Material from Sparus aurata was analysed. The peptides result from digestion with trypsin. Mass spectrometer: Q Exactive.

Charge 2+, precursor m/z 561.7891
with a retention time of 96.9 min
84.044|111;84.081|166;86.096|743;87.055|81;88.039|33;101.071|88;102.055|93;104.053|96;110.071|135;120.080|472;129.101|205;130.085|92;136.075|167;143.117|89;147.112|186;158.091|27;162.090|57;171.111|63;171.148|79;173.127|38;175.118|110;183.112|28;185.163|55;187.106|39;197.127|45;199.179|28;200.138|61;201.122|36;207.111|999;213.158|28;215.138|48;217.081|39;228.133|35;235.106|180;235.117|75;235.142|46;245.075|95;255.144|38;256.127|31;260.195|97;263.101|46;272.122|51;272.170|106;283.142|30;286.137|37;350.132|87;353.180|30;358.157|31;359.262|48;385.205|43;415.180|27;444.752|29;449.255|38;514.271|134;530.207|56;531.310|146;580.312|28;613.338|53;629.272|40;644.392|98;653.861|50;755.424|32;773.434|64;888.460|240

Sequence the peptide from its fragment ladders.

Taking the precursor at m/z 561.7891 with its charge of 2+, we get a neutral mass of 1121.564 Da.

For the y series, read from the C-terminus and start from water plus a proton (19.018):
y1 147.112: +128.094 = K
y2 260.195: +113.083 = L/I
y3 359.262: +99.067 = V
y5 531.310: +172.048 = a gap that may be D + G (this step gives no order)
y6 644.392: +113.082 = L/I
y7 773.434: +129.042 = E
y8 888.460: +115.026 = D
Delta (MH+ - last y): 234.11 = a gap that may be A + Y, or F + S, or H + P (this step gives no order)

b ions, from the N-terminus, starting at a proton (1.007):
b2 235.106: +234.099 = a gap that may be A + Y, or F + S, or H + P (this step gives no order)
b3 350.132: +115.026 = D

Sequence with mass gaps: {234.099}DEL{172.048}VLK. Leu and Ile weigh the same, so both are written L.

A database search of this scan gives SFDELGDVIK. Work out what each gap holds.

The gap of 234.099 is SF, calculated 234.100.
The gap of 172.048 is GD, calculated 172.048.
Calculated mass 1121.560 Da; observed 1121.564 Da.

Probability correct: 0.99
Peak labels:
* 147.112 = y1
* 260.195 = y2
* 359.262 = y3
* 531.310 = y5
* 644.392 = y6
* 773.434 = y7
* 888.460 = y8
* 235.106 = b2
* 350.132 = b3
* 129.101 = y1-H2O
* 130.085 = y1-NH3
* 755.424 = y7-H2O
* 207.111 = a2
* 143.117 = LG-CO internal
* 171.111 = LG internal
* 185.163 = VI-CO internal
* 213.158 = VI internal
* 217.081 = DE-CO internal
* 245.075 = DE internal
* 263.101 = FD internal
* 272.122 = GDV internal
* 286.137 = LGD internal
* 358.157 = DEL internal
* 385.205 = LGDV internal
* 415.180 = DELG internal
* 84.044 = imm(E-H2O)
* 84.081 = imm(K-NH3)
* 86.096 = imm(L/I)
* 88.039 = imm(D)
* 102.055 = imm(E)
* 120.080 = imm(F)